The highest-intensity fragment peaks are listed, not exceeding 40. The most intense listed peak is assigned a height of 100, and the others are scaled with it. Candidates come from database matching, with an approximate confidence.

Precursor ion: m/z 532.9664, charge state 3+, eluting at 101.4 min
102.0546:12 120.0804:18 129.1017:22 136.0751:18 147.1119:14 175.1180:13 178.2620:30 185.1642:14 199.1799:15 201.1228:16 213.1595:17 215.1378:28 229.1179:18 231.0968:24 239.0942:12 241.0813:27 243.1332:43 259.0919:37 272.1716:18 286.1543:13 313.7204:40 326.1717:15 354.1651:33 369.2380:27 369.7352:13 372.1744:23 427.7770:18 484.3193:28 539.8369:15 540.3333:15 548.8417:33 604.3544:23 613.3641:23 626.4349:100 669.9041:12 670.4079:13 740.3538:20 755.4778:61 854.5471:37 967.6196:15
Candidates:
* EELEELVEPLLKR - 0.99
Elemental formula: C71H121N17O24 | Precursor error: +0.2 ppm | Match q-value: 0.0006
Annotation: 102.0546 is a1; 175.1180 is y1; 185.1642 is internal-LV-28; 201.1228 is internal-VE-28; 213.1595 is internal-LV; 215.1378 is internal-EL-28; 229.1179 is internal-VE; 231.0968 is a2; 241.0813 is b2-18; 243.1332 is internal-EL; 259.0919 is b2; 313.7204 is y5^2; 326.1717 is internal-VEP; 354.1651 is b3-18; 369.2380 is y6-18^2; 369.7352 is y6-17^2; 372.1744 is b3; 427.7770 is y7^2; 484.3193 is y8^2; 539.8369 is y9-18^2; 540.3333 is y9-17^2; 548.8417 is y9^2; 604.3544 is y10-18^2; 613.3641 is y10^2; 626.4349 is y5; 669.9041 is y11^2; 670.4079 is y11^2 isotope; 755.4778 is y6; 854.5471 is y7; 967.6196 is y8

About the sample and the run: The sample: organism: Saccharomyces cerevisiae. Peptides were produced with trypsin as the protease. Ions fragmented via HCD.